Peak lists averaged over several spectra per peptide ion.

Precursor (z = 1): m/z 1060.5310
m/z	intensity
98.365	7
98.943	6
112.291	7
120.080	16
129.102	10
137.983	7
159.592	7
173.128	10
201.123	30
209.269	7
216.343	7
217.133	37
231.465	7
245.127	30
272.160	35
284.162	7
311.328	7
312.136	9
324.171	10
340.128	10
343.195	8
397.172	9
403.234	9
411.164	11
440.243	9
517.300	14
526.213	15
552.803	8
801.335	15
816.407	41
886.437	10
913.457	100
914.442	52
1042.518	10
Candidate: FPPSDEQLK [high]
Elemental formula: C48H73N11O16
Share of listed intensity explained: 51%
Order not fixed by the main ion series: P3-D5, E6-Q7, L8-K9
Matched peaks: Imm-F = 120.080, y1-18 = 129.102, a2 = 217.133, b2 = 245.127, int PPSD = 397.172, y4 = 517.300, int PPSDE = 526.213, b7 = 801.335, y7 = 816.407, y8 = 913.457, p-18 = 1042.518

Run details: Peptides were fragmented with HCD.